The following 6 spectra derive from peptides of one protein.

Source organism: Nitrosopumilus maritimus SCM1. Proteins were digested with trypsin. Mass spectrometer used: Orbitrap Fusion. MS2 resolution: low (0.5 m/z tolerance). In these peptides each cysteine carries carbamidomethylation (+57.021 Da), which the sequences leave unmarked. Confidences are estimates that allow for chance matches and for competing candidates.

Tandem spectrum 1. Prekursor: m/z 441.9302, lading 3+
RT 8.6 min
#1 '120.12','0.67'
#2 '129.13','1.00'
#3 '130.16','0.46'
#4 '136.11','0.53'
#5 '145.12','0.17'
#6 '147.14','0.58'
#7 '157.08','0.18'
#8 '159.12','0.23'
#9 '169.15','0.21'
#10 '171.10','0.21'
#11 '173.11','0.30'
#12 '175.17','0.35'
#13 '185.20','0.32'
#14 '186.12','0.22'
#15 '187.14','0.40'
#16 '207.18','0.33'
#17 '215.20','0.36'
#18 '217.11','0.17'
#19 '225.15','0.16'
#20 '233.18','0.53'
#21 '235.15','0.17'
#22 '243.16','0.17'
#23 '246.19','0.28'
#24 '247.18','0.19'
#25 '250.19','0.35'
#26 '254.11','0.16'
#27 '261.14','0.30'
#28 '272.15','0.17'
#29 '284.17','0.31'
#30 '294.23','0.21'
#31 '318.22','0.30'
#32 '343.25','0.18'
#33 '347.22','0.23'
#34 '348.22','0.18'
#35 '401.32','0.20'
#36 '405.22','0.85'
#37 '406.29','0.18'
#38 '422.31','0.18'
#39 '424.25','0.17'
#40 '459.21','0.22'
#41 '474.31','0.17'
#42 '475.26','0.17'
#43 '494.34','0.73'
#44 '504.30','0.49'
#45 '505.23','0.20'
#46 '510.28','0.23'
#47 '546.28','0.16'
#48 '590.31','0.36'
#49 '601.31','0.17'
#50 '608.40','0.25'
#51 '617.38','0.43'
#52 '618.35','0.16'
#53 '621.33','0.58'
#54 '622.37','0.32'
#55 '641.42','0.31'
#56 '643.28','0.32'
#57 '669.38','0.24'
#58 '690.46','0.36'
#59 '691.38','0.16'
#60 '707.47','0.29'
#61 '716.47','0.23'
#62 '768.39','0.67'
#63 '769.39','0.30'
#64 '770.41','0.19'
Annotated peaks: 147.14 y1, 261.14 y3, 318.22 y4, 405.22 y5, 504.30 y6, 617.38 y7, 716.47 y8, 422.31 b4, 608.40 b6, 707.47 b7, 129.13 y1-H2O, 243.16 y3-H2O, 169.15 b2-NH3, 406.29 y5 iso1, 505.23 y6 iso1, 618.35 y7 iso1
Call: KGVHSVVIVSGGGK (99%)

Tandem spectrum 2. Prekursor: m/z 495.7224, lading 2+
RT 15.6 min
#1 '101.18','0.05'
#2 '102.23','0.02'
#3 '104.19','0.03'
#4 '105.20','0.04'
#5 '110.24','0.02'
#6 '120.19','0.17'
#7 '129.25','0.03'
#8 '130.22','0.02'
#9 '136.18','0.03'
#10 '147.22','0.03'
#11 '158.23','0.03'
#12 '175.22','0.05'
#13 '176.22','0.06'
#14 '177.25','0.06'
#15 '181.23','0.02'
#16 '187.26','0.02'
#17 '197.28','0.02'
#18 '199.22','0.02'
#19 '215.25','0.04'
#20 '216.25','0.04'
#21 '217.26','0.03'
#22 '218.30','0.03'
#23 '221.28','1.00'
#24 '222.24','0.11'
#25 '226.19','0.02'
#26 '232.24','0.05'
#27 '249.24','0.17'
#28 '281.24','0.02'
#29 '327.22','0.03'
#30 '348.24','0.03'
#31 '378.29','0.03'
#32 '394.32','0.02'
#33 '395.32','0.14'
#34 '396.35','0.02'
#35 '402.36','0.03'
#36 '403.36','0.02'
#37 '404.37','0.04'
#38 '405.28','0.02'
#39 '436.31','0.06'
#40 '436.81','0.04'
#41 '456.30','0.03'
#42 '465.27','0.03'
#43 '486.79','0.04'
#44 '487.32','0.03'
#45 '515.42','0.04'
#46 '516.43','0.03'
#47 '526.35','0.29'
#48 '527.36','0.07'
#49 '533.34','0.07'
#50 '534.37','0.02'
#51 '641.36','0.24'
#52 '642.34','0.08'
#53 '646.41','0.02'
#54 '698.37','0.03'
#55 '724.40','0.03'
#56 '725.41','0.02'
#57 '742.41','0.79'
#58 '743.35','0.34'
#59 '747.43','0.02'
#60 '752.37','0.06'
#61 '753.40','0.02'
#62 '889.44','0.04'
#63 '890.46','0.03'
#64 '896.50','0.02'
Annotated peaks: 175.22 y1, 232.24 y2, 395.32 y3, 526.35 y4, 641.36 y5, 742.41 y6, 889.44 y7, 249.24 b2, 465.27 b4, 158.23 y1-NH3, 215.25 y2-NH3, 378.29 y3-NH3, 724.40 y6-H2O, 221.28 a2, 104.19 M immonium, 120.19 F immonium, 136.18 Y immonium, 396.35 y3 iso1, 527.36 y4 iso1, 642.34 y5 iso1, 743.35 y6 iso1, 890.46 y7 iso1
Call: TFTDMYGR (99%)

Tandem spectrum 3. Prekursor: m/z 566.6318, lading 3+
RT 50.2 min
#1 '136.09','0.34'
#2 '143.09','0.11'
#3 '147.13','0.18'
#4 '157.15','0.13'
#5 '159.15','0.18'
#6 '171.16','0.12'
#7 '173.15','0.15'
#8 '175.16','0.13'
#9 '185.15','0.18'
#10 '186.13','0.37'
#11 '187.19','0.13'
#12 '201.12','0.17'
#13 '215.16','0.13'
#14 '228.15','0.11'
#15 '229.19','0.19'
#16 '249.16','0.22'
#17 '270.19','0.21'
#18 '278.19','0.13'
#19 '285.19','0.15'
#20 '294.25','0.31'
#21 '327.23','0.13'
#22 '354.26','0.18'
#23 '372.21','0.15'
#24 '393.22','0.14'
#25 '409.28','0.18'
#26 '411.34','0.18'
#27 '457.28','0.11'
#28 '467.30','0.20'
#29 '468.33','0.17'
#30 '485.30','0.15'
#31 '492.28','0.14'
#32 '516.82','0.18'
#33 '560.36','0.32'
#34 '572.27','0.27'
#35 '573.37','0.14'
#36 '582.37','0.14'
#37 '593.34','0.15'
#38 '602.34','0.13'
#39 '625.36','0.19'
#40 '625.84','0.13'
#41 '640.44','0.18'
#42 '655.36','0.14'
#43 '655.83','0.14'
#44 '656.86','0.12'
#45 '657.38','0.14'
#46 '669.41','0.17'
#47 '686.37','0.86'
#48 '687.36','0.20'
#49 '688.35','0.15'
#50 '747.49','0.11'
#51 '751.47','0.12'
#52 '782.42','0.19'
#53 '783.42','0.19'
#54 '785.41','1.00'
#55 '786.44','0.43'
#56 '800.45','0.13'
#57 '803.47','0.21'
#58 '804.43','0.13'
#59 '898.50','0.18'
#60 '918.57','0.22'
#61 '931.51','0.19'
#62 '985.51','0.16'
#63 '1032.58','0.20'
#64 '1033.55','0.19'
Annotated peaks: 147.13 y1, 294.25 y2, 409.28 y3, 572.27 y4, 686.37 y5, 785.41 y6, 898.50 y7, 985.51 y8, 171.16 b2, 285.19 b3, 372.21 b4, 485.30 b5, 800.45 b8, 354.26 b4-H2O, 467.30 b5-H2O, 143.09 a2 or b3^2, 457.28 b9^2 or a5, 136.09 Y immonium, 687.36 y5 iso1, 786.44 y6 iso1
Call: IGNSILDSLVNYDFK (99%)

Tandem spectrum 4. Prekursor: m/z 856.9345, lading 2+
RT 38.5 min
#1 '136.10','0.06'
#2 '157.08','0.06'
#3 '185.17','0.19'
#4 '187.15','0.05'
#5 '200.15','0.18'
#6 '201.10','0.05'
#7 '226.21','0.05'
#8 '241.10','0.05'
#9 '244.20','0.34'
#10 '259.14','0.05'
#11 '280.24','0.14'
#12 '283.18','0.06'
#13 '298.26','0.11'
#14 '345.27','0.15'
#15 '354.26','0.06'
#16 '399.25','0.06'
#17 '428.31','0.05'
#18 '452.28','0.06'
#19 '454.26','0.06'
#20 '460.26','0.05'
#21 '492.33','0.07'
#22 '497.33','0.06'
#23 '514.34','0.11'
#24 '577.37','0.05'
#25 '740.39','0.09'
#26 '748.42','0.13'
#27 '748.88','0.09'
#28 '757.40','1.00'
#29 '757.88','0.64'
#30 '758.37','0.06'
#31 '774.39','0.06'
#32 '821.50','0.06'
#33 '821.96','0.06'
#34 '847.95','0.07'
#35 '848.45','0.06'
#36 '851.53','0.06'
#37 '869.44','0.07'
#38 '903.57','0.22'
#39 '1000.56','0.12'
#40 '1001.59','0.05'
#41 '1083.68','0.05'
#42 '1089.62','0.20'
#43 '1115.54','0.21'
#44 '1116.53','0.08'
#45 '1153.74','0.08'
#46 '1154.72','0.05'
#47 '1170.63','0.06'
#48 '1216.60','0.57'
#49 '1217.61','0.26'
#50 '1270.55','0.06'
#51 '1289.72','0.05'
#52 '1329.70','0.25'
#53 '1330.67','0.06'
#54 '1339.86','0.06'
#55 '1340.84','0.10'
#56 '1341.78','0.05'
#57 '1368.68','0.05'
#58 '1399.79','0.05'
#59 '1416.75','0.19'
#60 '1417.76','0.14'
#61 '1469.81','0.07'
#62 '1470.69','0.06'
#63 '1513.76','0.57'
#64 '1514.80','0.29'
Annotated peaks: 244.20 y2, 345.27 y3, 492.33 y4, 740.39 y6, 869.44 y7, 1000.56 y8, 1115.54 y9, 1216.60 y10, 1329.70 y11, 1416.75 y12, 1513.76 y13, 757.40 y13^2, 821.50 y14^2, 200.15 b2, 497.33 b5, 1368.68 b12, 1469.81 b13, 226.21 y2-H2O, 851.53 y7-H2O, 1399.79 y12-NH3, 748.42 y13-H2O^2, 280.24 b3-NH3, 847.95 precursor-H2O^2, 1001.59 y8 iso1, 1116.53 y9 iso1, 1217.61 y10 iso1, 1330.67 y11 iso1, 1417.76 y12 iso1, 1470.69 b13 iso1, 1514.80 y13 iso1
Call: AKPSITDMETFFTPK (99%)

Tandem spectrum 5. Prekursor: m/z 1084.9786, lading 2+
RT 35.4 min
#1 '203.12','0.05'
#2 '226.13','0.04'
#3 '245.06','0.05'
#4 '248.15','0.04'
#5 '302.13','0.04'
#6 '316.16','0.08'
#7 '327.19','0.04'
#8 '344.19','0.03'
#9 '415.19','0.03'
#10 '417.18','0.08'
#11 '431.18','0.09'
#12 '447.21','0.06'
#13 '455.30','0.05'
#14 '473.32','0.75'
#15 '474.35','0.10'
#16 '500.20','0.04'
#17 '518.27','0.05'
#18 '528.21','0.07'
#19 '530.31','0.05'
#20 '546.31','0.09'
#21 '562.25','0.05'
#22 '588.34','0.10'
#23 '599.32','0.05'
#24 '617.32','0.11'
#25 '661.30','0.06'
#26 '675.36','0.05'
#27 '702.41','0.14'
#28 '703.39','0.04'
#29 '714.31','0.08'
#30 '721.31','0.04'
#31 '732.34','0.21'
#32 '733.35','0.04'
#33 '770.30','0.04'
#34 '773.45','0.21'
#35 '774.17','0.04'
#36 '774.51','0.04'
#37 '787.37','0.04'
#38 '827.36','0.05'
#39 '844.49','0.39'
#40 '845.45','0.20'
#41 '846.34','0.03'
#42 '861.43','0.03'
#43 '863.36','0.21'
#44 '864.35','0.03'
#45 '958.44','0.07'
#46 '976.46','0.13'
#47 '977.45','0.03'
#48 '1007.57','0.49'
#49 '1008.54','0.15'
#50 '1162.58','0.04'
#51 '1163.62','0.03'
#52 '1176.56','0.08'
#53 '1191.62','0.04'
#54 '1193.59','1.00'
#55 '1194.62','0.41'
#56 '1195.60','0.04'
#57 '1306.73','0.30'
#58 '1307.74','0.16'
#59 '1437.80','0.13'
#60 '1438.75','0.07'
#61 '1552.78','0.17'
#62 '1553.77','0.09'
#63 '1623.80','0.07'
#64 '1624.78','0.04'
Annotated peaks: 248.15 y2, 473.32 y4, 588.34 y5, 702.41 y6, 773.45 y7, 844.49 y8, 1007.57 y9, 1193.59 y10, 1306.73 y11, 1437.80 y12, 1552.78 y13, 1623.80 y14, 203.12 b2, 302.13 b3, 417.18 b4, 546.31 b5, 617.32 b6, 732.34 b7, 863.36 b8, 976.46 b9, 1162.58 b10, 455.30 y4-H2O, 827.36 y8-NH3, 1176.56 y10-NH3, 528.21 b5-H2O, 599.32 b6-H2O, 714.31 b7-H2O, 958.44 b9-H2O, 518.27 a5, 474.35 y4 iso1, 703.39 y6 iso1, 733.35 b7 iso1, 864.35 b8 iso1, 977.45 b9 iso1, 1008.54 y9 iso1, 1163.62 b10 iso1, 1194.62 y10 iso1, 1307.74 y11 iso1, 1438.75 y12 iso1, 1553.77 y13 iso1, 1624.78 y14 iso1
Call: SDVDEADMIWYAANDPQTK (99%)

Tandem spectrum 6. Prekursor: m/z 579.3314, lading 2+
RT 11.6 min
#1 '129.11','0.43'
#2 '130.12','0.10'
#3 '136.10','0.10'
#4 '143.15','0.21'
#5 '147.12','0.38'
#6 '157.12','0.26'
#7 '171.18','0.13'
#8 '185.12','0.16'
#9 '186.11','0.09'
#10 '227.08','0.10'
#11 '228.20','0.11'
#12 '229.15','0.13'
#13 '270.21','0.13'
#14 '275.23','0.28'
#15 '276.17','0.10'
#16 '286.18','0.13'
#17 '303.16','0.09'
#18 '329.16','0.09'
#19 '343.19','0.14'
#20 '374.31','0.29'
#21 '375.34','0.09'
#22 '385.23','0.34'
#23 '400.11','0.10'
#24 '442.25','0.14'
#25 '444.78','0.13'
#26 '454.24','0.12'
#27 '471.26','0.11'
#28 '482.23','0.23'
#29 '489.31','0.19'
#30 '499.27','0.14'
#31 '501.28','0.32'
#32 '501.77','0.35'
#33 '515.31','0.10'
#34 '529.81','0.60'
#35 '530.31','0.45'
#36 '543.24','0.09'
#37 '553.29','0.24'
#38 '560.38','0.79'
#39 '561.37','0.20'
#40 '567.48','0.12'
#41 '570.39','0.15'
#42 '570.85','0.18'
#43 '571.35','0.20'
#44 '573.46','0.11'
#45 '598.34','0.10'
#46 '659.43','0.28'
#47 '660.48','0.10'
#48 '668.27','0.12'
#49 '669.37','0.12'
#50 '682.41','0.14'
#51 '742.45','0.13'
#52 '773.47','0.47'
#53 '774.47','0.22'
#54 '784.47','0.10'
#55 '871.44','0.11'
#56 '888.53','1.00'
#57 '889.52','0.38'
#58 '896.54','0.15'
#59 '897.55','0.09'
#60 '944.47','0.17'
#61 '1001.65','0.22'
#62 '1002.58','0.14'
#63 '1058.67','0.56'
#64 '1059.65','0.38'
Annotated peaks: 147.12 y1, 275.23 y2, 374.31 y3, 489.31 y4, 560.38 y5, 659.43 y6, 773.47 y7, 888.53 y8, 444.78 y8^2, 1001.65 y9, 501.77 y9^2, 1058.67 y10, 529.81 y10^2, 157.12 b2, 270.21 b3, 385.23 b4, 499.27 b5, 598.34 b6, 784.47 b8, 871.44 y8-NH3, 482.23 b5-NH3, 129.11 a2, 471.26 a5 or y4-H2O, 375.34 y3 iso1, 561.37 y5 iso1, 660.48 y6 iso1, 774.47 y7 iso1, 889.52 y8 iso1, 1002.58 y9 iso1, 1059.65 y10 iso1
Call: VGLDNVADVKK (99%)

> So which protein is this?
3-hydroxypropionate--CoA ligase [ADP-forming] (Nmar_1309, A9A2G6).

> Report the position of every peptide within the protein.
VGLDNVADVKK (78-88), TFTDMYGR (89-96), AKPSITDMETFFTPK (242-256), IGNSILDSLVNYDFK (270-284), KGVHSVVIVSGGGK (335-348), SDVDEADMIWYAANDPQTK (437-455).

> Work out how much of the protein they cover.
12% (82 of 705 residues).